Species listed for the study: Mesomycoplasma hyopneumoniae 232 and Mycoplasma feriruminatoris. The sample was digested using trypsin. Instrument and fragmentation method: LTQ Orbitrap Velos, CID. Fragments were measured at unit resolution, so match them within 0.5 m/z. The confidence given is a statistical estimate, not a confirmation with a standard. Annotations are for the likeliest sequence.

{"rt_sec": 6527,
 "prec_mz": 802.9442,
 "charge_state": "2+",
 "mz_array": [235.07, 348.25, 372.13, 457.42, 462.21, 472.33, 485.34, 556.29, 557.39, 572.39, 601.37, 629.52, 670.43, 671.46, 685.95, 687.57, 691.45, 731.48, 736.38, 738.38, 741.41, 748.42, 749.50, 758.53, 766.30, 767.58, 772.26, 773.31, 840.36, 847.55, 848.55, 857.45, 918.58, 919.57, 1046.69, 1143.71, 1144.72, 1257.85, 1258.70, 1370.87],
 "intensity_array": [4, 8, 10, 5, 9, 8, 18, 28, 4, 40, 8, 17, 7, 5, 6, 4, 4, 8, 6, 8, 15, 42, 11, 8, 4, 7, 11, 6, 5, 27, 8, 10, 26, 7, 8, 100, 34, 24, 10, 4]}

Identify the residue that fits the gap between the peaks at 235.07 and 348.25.
They sit 113.18 apart, and that matches leucine or isoleucine (L/I) (residue mass 113.08).

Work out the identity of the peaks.
y4 472.33, y5 +E 601.37, y6 +F 748.42, y7 +V 847.55, y8 +A 918.58, y9 +Q 1046.69, y10 +P 1143.71, y10 2+ 572.39, y11 +N 1257.85, y11 2+ 629.52, y12 +L 1370.87, y12 2+ 685.95, y13 2+ +Y 767.58, b2 +AY 235.07, b3 +L 348.25, b4 +N 462.21, b6 +PQ 687.57, b8 +AV 857.45, y6-NH3 731.48, b6-NH3 670.43, b7-NH3 741.41, b8-NH3 840.36, y6 iso1 749.50, y7 iso1 848.55, y8 iso1 919.57, y10 iso1 1144.72, y11 iso1 1258.70

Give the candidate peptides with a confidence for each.
AYLNPQAVFELALR - 99%

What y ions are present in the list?
y4, y5, y6, y7, y8, y9, y10, y11, y12 and y13.